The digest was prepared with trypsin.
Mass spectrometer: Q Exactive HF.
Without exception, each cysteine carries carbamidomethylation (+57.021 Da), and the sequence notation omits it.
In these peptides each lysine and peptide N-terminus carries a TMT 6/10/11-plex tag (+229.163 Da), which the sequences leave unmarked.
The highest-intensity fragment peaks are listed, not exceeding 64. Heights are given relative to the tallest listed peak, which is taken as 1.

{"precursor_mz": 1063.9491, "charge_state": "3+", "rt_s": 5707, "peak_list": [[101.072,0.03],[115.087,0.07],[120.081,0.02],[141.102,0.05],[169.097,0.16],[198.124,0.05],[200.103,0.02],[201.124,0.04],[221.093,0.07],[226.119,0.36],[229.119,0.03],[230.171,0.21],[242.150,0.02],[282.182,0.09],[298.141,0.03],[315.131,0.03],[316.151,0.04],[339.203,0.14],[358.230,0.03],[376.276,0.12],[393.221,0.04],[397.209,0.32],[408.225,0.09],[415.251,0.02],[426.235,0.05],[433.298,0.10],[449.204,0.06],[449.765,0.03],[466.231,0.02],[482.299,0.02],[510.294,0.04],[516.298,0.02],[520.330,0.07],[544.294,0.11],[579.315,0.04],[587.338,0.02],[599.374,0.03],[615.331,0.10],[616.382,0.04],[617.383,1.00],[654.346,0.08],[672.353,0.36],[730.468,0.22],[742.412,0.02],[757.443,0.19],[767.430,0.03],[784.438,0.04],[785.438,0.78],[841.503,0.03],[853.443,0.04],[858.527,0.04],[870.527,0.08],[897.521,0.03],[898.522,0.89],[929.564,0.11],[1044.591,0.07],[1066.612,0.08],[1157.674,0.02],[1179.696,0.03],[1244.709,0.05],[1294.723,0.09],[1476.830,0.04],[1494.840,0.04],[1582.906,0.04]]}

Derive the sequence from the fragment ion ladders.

The 3+ precursor ion, m/z 1063.9491, has neutral mass 3188.825 Da.

y ladder (C-terminus first), start = water + proton (19.018):
y1 376.276: +357.258 = K(+229.16)
y2 433.298: +57.022 = G
y3 520.330: +87.032 = S
y4 617.383: +97.053 = P
y5 730.468: +113.085 = L/I
y6 858.527: +128.059 = Q
y7 929.564: +71.037 = A
y8 1044.591: +115.027 = D
y9 1157.674: +113.083 = L/I
y10 1244.709: +87.035 = S
y? 1582.906: +338.197 = a stretch that the mass alone does not identify
Interval from the last y ion to the full peptide (MH+): 1606.93 = a stretch that the mass alone does not identify

Here is the b series, read from the N-terminus and starting from a proton (1.007):
b? 358.230: +357.223 = a gap consistent with Q, or A + G, after taking off the terminal +229.16
b? 415.251: +57.021 = G
b? 544.294: +129.043 = E
b? 615.331: +71.037 = A
b? 672.353: +57.022 = G
b? 785.438: +113.085 = L/I
b? 898.522: +113.084 = L/I
b? 1066.612: +168.090 = a gap consistent with A + P
b? 1179.696: +113.084 = L/I
b? 1294.723: +115.027 = D
b? 1494.840: +200.117 = a gap consistent with L/I + S, or T + V

From b 1494.840, y 1582.906 and the neutral mass: 113.09 = L/I

Putting the steps together: <357.223>GEAGLL<168.090>LD<200.117>L<338.197>SLDAQLPSGK. This is not a full sequence. Any L could be I.

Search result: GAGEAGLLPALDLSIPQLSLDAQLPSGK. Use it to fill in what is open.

[+229.1629]-GA weighs 357.222, for the gap of 357.223.
PA weighs 168.090, for the gap of 168.090.
LS weighs 200.116, for the gap of 200.117.
PQL weighs 338.195, for the gap of 338.197.
The whole peptide comes to 3188.806 Da, against 3188.825 measured.

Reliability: very high, 99%
Assignments: 617.383 is y4 | 898.522 is b8 | 785.438 is b7 | 226.119 is int(PQ) | 672.353 is b6 | 397.209 is int(PALD) | 730.468 is y5 | 230.171 is intact tag | 757.443 is a7 | 169.097 is int(PA) | 339.203 is int(IPQ) | 376.276 is y1 | 544.294 is b4 | 929.564 is y7 | 615.331 is b5 | 433.298 is y2 | 282.182 is int(LPA) | 1294.723 is b12 | 870.527 is a8 | 1066.612 is b10 | 654.346 is b6-H2O | 1044.591 is y8 | 520.330 is y3 | 141.102 is int(PA-CO) | 198.124 is int(PQ-CO) | 426.235 is int(SIPQ) | 1244.709 is y10 | 1476.830 is b14-H2O | 858.527 is y6 | 510.294 is int(PALDL) | 201.124 is int(LS) | 1582.906 is y13 | 316.151 is int(DLS) | 1494.840 is b14 | 841.503 is y6-NH3 | 358.230 is b2 | 101.072 is imm. Q | 298.141 is int(DLS-H2O) | 229.119 is int(LD) | 599.374 is y4-H2O | 315.131 is int(DAQ) | 1179.696 is b11 | 767.430 is b7-H2O | 242.150 is int(QL) | 516.298 is a4 | 1157.674 is y9 | 415.251 is b3 | 200.103 is int(AQ) | 587.338 is a5